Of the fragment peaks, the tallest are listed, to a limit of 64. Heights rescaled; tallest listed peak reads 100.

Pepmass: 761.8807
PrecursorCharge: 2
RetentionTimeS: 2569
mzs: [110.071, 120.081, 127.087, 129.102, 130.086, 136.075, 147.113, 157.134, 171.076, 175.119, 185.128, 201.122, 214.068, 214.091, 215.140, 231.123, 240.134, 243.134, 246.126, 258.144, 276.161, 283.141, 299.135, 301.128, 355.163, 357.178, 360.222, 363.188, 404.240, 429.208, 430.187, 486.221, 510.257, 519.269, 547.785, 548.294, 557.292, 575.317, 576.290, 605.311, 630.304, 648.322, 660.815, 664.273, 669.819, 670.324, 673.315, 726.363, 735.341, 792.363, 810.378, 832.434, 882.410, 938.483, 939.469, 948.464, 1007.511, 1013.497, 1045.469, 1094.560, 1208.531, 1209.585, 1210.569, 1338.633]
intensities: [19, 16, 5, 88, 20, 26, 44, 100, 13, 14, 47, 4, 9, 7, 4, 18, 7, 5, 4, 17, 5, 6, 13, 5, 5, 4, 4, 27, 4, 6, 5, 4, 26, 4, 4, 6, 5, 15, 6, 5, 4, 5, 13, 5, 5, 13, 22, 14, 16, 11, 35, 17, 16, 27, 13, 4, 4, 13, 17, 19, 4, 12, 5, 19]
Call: ALEDGVKHYFSEK (very high, 99%)
Modified residues: none; Chemical formula: C69H103N17O22; Calculated mass: 1521.7464 Da; Precursor error: +0.3 ppm; Share of listed intensity explained: 71%; Bond coverage: 11 of 12; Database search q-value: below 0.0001; Protein: Tetraspanin (DPMN_049050, A0A9D4K2K8); Species: Dreissena polymorpha; Measured neutral mass: 1521.747 Da; Stretches of unproven order: S11-E12
Explained peaks: 110.071 immonium H, 120.081 immonium F, 129.102 y_1-H2O, 130.086 y_1-NH3, 136.075 immonium Y, 147.113 y_1, 157.134 a_2, 185.128 b_2, 215.140 int(LE-CO), 243.134 int(LE), 258.144 y_2-H2O, 301.128 int(HY), 363.188 y_3, 486.221 b_5, 510.257 y_4, 519.269 y_8++, 547.785 y_9++, 576.290 int(KHYF), 660.815 y_11-H2O++, 669.819 y_11++, 673.315 y_5, 726.363 y_12++, 792.363 y_6-H2O, 810.378 y_6, 832.434 b_8-H2O, 938.483 y_7, 1013.497 b_9, 1094.560 y_9, 1209.585 y_10, 1338.633 y_11
Likely also present: STQYYFC(+57.02)SQNVK, 2+, precursor 762.84. Ions: 360.222 y_3, 575.317 y_5, 735.341 y_6, 882.410 y_7

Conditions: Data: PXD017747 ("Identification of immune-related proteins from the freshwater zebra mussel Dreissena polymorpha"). Sample origin: Dreissena polymorpha. The enzyme used for digestion was trypsin. Instrument used: Q Exactive HF.